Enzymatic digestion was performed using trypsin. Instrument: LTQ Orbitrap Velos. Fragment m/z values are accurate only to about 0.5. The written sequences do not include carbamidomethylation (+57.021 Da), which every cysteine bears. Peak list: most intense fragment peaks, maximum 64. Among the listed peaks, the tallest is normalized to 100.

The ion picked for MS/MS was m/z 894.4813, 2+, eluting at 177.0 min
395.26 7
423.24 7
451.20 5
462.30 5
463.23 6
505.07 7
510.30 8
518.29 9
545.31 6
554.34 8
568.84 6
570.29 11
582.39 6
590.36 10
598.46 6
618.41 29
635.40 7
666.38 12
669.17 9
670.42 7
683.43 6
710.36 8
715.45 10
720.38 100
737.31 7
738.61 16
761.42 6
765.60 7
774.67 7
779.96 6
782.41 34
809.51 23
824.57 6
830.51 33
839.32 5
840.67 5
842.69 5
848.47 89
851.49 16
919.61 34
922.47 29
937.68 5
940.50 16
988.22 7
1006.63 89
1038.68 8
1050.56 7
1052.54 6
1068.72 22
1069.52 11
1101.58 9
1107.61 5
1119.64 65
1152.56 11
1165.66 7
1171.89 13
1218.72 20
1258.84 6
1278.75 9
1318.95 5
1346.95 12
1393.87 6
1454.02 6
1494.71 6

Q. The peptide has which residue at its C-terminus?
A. Residue: lysine (K).

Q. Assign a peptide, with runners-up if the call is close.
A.
  FFFQVLSAQPLDTFK - 99%

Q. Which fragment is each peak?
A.
- y3, 395.26
- y4, 510.30
- b4, 570.29
- b5, 669.17
- y6, 720.38
- y13-H2O 2+, 738.61
- b6, 782.41
- y7-H2O, 830.51
- y7, 848.47
- b7-H2O, 851.49
- y8, 919.61
- b8-H2O, 922.47
- b8, 940.50
- y9, 1006.63
- b9-H2O, 1050.56
- b9, 1068.72
- b9 isotope, 1069.52
- y10-H2O, 1101.58
- y10, 1119.64
- b10, 1165.66
- y11, 1218.72
- b11, 1278.75
- y12, 1346.95
- b12, 1393.87
- b13, 1494.71

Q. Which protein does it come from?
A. Dipeptidyl peptidase 3 (CGC21_9695, A0A3S7WP65), residues 63 to 77 (shared; other genes: 1).

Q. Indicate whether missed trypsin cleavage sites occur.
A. No site was missed.

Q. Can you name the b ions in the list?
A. b4, b5, b6, b8, b9, b10, b11, b12 and b13.

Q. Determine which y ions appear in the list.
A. y3, y4, y6, y7, y8, y9, y10, y11 and y12.